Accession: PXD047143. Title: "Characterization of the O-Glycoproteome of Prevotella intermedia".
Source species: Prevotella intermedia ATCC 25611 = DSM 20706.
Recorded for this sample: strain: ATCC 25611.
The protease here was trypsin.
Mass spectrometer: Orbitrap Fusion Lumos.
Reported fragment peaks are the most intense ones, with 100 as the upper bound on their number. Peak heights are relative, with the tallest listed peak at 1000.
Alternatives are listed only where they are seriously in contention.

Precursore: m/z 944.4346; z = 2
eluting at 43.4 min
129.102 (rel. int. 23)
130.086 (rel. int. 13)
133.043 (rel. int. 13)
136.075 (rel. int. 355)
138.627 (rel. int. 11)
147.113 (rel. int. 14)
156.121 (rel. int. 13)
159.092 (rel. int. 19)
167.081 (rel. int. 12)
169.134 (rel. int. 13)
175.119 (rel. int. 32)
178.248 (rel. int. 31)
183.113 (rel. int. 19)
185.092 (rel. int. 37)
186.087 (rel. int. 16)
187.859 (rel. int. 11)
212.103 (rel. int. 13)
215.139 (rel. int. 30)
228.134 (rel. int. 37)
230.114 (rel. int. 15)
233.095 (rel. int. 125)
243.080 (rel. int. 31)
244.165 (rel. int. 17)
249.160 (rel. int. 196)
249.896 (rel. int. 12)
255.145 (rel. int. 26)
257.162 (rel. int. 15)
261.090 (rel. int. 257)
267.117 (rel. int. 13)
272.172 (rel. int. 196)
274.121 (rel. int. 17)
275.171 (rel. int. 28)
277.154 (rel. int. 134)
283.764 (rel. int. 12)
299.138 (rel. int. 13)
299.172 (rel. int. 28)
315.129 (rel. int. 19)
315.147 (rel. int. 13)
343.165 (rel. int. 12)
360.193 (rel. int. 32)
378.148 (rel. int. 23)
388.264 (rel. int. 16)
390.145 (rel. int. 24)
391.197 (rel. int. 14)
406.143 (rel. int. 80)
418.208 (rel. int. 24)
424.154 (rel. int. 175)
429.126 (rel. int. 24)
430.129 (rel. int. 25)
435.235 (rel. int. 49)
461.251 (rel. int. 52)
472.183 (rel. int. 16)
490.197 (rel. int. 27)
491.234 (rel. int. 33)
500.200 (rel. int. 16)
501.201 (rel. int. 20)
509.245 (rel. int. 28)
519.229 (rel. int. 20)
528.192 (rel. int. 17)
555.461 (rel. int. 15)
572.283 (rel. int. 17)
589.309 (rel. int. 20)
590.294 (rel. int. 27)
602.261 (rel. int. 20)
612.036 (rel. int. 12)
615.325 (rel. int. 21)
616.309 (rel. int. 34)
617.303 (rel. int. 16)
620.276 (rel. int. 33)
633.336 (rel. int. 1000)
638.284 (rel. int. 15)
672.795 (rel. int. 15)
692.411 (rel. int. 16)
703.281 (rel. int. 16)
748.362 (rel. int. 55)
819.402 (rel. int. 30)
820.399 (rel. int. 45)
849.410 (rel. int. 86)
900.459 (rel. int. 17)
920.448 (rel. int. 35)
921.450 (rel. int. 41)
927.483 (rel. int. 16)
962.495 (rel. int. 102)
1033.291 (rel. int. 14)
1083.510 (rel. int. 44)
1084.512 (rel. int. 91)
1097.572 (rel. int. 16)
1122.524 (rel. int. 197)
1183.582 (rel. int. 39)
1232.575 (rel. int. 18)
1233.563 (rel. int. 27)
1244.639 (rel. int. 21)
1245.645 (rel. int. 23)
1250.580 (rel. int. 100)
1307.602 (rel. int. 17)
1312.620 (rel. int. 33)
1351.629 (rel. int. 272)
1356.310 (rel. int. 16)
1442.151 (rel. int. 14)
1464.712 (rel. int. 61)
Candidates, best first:
1. EMYITQC(cam)LTDPTYPR, firm, 99%
Mods: carbamidomethylation on C7 | Molecular formula: C82H126N20O27S2 | Monoisotopic mass: 1886.8543 Da | Mass error: +0.2 ppm | Cleavages seen: 12 of 14 | Precursor neutral mass: 1886.855 Da | Residues the ladder does not order: E1-M2, P11-T12
What each peak is:
| m/z | ion |
|---|---|
| 633.336 | y5+ |
| 136.075 | immonium Y |
| 1351.629 | y11+ |
| 261.090 | b2+ |
| 1122.524 | y9+ |
| 249.160 | int(YI-CO) |
| 272.172 | y2+ |
| 424.154 | b3+ |
| 277.154 | int(YI) |
| 233.095 | a2+ |
| 962.495 | y8+ |
| 1250.580 | y10+ |
| 849.410 | y7+ |
| 406.143 | b3-H2O+ |
| 1464.712 | y12+ |
| 748.362 | y6+ |
| 435.235 | y3+ |
| 616.309 | y5-NH3+ |
| 620.276 | b5-H2O+ |
| 175.119 | y1+ |
| 243.080 | b2-H2O+ |
| 215.139 | int(IT) |
| 509.245 | int(MYIT) |
| 490.197 | int(C(cam)LTD) |
| 1233.563 | y10-NH3+ |
| 255.145 | y2-NH3+ |
| 418.208 | y3-NH3+ |
| 390.145 | int(TQC(cam)) |
| 615.325 | y5-H2O+ |
| 519.229 | b4-H2O+ |
| 1232.575 | y10-H2O+ |
| 274.121 | int(C(cam)L) |
| 638.284 | b5+ |
| 230.114 | int(TQ) |
| 212.103 | int(TQ-H2O) |
| 133.043 | immonium C(cam) |